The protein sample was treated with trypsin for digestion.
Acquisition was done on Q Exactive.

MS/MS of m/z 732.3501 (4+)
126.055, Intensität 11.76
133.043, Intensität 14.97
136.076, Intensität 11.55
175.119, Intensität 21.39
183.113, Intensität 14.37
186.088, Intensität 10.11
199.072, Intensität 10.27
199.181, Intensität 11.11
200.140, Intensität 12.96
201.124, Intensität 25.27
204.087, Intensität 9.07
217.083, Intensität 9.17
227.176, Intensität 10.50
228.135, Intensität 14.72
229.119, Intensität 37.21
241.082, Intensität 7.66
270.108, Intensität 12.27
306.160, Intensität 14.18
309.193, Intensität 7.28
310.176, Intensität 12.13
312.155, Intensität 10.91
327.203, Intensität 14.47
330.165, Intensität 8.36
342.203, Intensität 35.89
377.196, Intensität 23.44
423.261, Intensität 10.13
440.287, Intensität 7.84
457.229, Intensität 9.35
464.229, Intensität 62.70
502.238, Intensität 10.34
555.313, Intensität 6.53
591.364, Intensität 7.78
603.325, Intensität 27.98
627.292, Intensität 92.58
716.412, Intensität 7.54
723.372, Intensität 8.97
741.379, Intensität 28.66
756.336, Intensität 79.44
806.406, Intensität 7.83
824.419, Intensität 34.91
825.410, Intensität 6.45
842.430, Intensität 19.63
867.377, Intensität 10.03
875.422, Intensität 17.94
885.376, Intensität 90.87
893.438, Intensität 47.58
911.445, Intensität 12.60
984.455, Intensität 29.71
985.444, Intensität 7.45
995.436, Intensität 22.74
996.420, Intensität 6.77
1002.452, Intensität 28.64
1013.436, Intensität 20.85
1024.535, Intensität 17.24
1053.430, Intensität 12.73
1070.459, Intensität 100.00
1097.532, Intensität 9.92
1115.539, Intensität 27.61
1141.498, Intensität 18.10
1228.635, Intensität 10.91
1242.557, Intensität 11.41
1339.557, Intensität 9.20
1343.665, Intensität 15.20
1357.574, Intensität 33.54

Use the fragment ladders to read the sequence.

The precursor, m/z 732.3501 with charge state 4+, has neutral mass 2925.371 Da.

y series read C-terminus first; origin at water plus a proton (19.018):
y1 175.119: +156.101 = R
y2 306.160: +131.041 = M
y3 377.196: +71.036 = A
y4 464.229: +87.033 = S
y5 627.292: +163.063 = Y
y6 756.336: +129.044 = E
y7 885.376: +129.040 = E
y8 1013.436: +128.060 = Q
y9 1070.459: +57.023 = G
y10 1141.498: +71.039 = A
y11 1242.557: +101.059 = T
y12 1357.574: +115.017 = D
Last y ion to whole peptide (MH+): 1568.80 = a gap, not read here

For the b series, read from the N-terminus and start from a proton (1.007):
b2 228.135: +227.128 = a gap that may be A + R, or L/I + N, or Q + V (this step gives no order)
b3 327.203: +99.068 = V
b4 440.287: +113.084 = L/I
b5 555.313: +115.026 = D
b? 741.379: +186.066 = a gap that may be W, or A + D, or E + G (this step gives no order)
b? 842.430: +101.051 = T
b? 1002.452: +160.022 = C(+57.02)
b? 1115.539: +113.087 = L/I
b? 1228.635: +113.096 = L/I
b? 1343.665: +115.030 = D

Between the cleavages of b 1343.665 and y 1357.574, by the precursor mass: 226.15 = a gap, not read here

What the steps support is [227.128]VLD[186.066]TC[Carbamidomethyl]LLD[226.15]DTAGQEEYSAMR; they leave the rest open. L stands for leucine or isoleucine, which have the same mass.

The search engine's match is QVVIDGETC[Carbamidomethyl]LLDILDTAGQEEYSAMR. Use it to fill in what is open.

QV weighs 227.127, for the gap of 227.128.
GE weighs 186.064, for the gap of 186.066.
IL weighs 226.168, for the gap of 226.15.
Peptide mass: 2925.374 Da (calculated).

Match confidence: secure
Assignments:
* 175.119 = y1 +R
* 306.160 = y2 +M
* 377.196 = y3 +A
* 464.229 = y4 +S
* 627.292 = y5 +Y
* 756.336 = y6 +E
* 885.376 = y7 +E
* 1013.436 = y8 +Q
* 1070.459 = y9 +G
* 1141.498 = y10 +A
* 1242.557 = y11 +T
* 1357.574 = y12 +D
* 228.135 = b2 +QV
* 327.203 = b3 +V
* 440.287 = b4 +I
* 555.313 = b5 +D
* 741.379 = b7 +GE
* 842.430 = b8 +T
* 1002.452 = b9 +C[Carbamidomethyl]
* 1115.539 = b10 +L
* 1228.635 = b11 +L
* 1343.665 = b12 +D
* 867.377 = y7-H2O
* 995.436 = y8-H2O
* 996.420 = y8-NH3
* 1053.430 = y9-NH3
* 1339.557 = y12-H2O
* 309.193 = b3-H2O
* 310.176 = b3-NH3
* 423.261 = b4-NH3
* 723.372 = b7-H2O
* 824.419 = b8-H2O
* 825.410 = b8-NH3
* 984.455 = b9-H2O
* 1097.532 = b10-H2O
* 200.140 = a2
* 186.088 = GQ internal
* 199.072 = DT-H2O internal
* 199.181 = LL-CO internal
* 201.124 = ID-CO internal
* 217.083 = DT internal
* 227.176 = LL internal
* 229.119 = ID internal
* 312.155 = LDT-H2O internal
* 330.165 = LDT internal
* 342.203 = LLD internal
* 457.229 = DILD internal
* 133.043 = immonium C(cam)
* 136.076 = immonium Y